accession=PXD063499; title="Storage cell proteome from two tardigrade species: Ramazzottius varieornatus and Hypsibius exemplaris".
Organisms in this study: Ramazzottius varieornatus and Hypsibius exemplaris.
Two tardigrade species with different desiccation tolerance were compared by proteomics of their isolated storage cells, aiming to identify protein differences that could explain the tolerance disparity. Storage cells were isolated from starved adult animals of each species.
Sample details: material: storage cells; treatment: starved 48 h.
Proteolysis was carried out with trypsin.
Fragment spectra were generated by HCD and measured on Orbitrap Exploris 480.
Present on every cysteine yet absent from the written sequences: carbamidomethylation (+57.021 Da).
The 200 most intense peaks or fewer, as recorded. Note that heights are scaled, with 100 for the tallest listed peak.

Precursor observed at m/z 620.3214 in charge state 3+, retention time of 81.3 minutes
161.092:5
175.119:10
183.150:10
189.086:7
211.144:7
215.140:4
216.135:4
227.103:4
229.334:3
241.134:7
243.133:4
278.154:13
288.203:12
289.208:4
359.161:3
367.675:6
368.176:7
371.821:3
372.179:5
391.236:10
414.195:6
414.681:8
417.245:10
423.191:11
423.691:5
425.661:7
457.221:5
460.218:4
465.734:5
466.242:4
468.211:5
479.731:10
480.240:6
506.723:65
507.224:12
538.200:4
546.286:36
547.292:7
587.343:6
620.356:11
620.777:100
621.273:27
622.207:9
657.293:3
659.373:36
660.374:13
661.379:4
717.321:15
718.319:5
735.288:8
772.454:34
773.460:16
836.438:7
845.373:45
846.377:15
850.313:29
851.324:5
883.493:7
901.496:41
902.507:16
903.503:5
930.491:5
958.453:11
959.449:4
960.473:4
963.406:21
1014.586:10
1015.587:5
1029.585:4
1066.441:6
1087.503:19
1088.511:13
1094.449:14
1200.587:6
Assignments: 175.119 (y1); 288.203 (y2); 417.245 (y3); 546.286 (y4); 659.373 (y5); 772.454 (y6); 901.496 (y7); 1014.586 (y8); 189.086 (b2); 460.218 (b4); 717.321 (b6); 359.161 (b6²⁺); 845.373 (b7); 423.191 (b7²⁺); 958.453 (b8); 479.731 (b8²⁺); 1087.503 (b9); 1200.587 (b10); 883.493 (y7-H2O); 414.681 (b7-NH3²⁺); 161.092 (a2); 215.140 (internal-IE-CO); 243.133 (internal-IE); 372.179 (internal-IEE); 289.208 (y2 M+1); 423.691 (b7²⁺ M+1); 547.292 (y4 M+1); 660.374 (y5 M+1); 661.379 (y5 M+2); 718.319 (b6 M+1); 773.460 (y6 M+1); 846.377 (b7 M+1); 902.507 (y7 M+1); 903.503 (y7 M+2); 959.449 (b8 M+1); 1015.587 (y8 M+1); 1088.511 (b9 M+1)
Best candidate: STDRQEQIELIEELR
Confidence: 99%
PTMs: none; Elemental formula: C77H131N23O30; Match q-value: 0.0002